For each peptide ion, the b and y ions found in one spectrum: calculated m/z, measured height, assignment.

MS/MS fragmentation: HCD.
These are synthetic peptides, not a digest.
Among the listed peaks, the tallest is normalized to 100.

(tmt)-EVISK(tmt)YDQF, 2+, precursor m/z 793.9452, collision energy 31
359.213: 14% b1
458.281: 11% b2
508.331: 6% b5^2+
571.365: 9% b3
589.863: 7% b6^2+
647.376: 100% b7^2+
658.397: 3% b4
711.406: 22% b8^2+
929.493: 4% y5
1016.525: 14% y6
1129.609: 10% y7
1228.677: 10% y8
1293.745: 1% b7

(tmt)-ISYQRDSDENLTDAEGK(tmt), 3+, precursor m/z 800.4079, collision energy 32
343.254: 40% b1
376.276: 38% y1
430.286: 33% b2
433.297: 96% y2
439.258: 8% b5^2+
496.772: 28% b6^2+
540.288: 6% b7^2+
562.340: 43% y3
593.350: 30% b3
597.801: 86% b8^2+
633.377: 100% y4
662.323: 18% b9^2+
719.344: 49% b10^2+
721.408: 37% b4
748.404: 41% y5
775.886: 7% b11^2+
826.410: 5% b12^2+
849.452: 46% y6
883.923: 49% b13^2+
919.442: 6% b14^2+
962.536: 11% y7
983.963: 7% b15^2+
992.536: 8% b6
1012.474: 3% b16^2+
1028.985: 15% y16^2+
1076.578: 8% y8
1194.595: 23% b8
1205.621: 14% y9
1323.638: 7% b9
1407.680: 5% y11
1437.681: 10% b10
1766.839: 9% b13

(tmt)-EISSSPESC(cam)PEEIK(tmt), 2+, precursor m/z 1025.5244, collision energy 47
359.213: 100% b1
376.276: 28% y1
472.297: 25% b2
489.360: 11% y2
559.329: 20% b3
646.361: 13% b4
733.393: 10% b5
747.445: 1% y4
844.498: 5% y5
959.488: 3% b7
1046.520: 1% b8